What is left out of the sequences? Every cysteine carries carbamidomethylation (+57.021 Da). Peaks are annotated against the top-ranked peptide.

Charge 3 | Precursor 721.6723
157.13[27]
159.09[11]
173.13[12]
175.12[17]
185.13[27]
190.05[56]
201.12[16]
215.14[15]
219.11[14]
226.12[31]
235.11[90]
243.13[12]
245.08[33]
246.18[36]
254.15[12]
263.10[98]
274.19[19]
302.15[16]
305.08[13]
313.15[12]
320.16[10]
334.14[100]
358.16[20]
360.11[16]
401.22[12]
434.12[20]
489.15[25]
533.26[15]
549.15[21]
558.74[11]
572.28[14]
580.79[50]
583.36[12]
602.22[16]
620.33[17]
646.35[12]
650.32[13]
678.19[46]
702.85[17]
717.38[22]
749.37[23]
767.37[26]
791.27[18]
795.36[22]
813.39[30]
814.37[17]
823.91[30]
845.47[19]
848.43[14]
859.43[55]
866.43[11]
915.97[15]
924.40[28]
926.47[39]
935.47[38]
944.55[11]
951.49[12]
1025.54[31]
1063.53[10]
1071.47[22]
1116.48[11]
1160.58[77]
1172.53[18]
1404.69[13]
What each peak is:
| m/z | ion |
|---|---|
| 246.18 | y2 |
| 620.33 | y6 |
| 749.37 | y7 |
| 848.43 | y8 |
| 935.47 | y9 |
| 1063.53 | y10 |
| 1160.58 | y11 |
| 580.79 | y11^2 |
| 190.05 | b1 |
| 305.08 | b2 |
| 434.12 | b3 |
| 549.15 | b4 |
| 678.19 | b5 |
| 791.27 | b6 |
| 302.15 | y6-NH3^2 |
| 572.28 | y11-NH3^2 |
| 313.15 | int. PQS |
| 358.16 | int. DEL |
| 360.11 | int. DED |
| 489.15 | int. DEDE |
Rank 1: (ac)-M(ox)DEDELIVPQSVETGDTVK
Probability: 99%
Other contenders: none in contention
Chemical formula: C90H147N21O38S | Calculated monoisotopic mass: 2161.9937 Da | Mass error: +0.7 ppm | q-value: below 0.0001 | Protein match: Signal peptidase complex subunit 2 (Spc2, D8LDY7)
Probably co-isolated: DFAIALESDEEVKALGDDVK [z=3] - b2 263.10, b3 334.14, y5 533.26, y7 717.38, y8 845.47, y9 944.55, y13 1404.69

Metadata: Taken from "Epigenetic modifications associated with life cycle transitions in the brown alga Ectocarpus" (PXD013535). Sample origin: Ectocarpus siliculosus. Recorded for this sample: strain: Ec32; material: histones from isolated nuclei; extract: acid-extracted histones, SDS-PAGE gel band, protease digest. Proteolysis: trypsin. The spectra come from Q Exactive HF-X, and fragmentation was by HCD.